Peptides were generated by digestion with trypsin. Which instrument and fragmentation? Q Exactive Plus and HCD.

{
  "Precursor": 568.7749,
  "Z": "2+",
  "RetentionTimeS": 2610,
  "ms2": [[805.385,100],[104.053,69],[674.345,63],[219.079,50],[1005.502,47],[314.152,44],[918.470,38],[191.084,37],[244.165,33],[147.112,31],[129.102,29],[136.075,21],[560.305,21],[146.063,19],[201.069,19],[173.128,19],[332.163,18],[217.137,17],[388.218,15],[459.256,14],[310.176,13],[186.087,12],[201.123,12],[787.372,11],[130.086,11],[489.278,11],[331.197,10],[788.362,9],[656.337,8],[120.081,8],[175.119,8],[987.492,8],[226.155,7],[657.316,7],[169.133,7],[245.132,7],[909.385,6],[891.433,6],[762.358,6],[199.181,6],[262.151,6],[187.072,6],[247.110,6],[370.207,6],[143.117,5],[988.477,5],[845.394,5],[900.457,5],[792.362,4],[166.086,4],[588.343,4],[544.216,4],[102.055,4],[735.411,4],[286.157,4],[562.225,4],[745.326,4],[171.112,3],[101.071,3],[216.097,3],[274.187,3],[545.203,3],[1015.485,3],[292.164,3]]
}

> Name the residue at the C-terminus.
K (lysine).

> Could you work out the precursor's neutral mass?
First m/z − 1.00728, then × 2: 1135.535 Da.

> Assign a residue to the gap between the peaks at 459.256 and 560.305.
The step is 101.049; threonine (T) has residue mass 101.048 and matches it.

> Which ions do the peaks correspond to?
104.053 (immonium M) | 129.102 (y(1)-H2O) | 130.086 (y(1)-NH3) | 147.112 (y(1)) | 173.128 (int. SI-CO) | 191.084 (a(2)) | 201.069 (b(2)-H2O) | 201.123 (int. SI) | 216.097 (int. NT) | 217.137 (int. IM-CO) | 219.079 (b(2)) | 226.155 (y(2)-H2O) | 244.165 (y(2)) | 245.132 (int. IM) | 314.152 (b(3)-H2O) | 331.197 (y(3)) | 332.163 (b(3)) | 370.207 (y(4)-H2O) | 388.218 (y(4)) | 459.256 (y(5)) | 560.305 (y(6)) | 656.337 (y(7)-H2O) | 657.316 (y(7)-NH3) | 674.345 (y(7)) | 787.372 (y(8)-H2O) | 788.362 (y(8)-NH3) | 805.385 (y(8)) | 900.457 (y(9)-H2O) | 918.470 (y(9)) | 987.492 (y(10)-H2O) | 988.477 (y(10)-NH3) | 1005.502 (y(10))

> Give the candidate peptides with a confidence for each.
1. MSIMNTAGSPK [very high, 99%]

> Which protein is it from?
Alpha-1,4 glucan phosphorylase (AXG93_4145s1050, A0A176WM91), residues 915 to 925.

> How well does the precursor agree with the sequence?
m/z (calc) = 568.7756; error = -1.2 ppm.

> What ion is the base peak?
m/z 805.385 is labelled y(8), which refers to the last 8 residues (MNTAGSPK), charge 1+.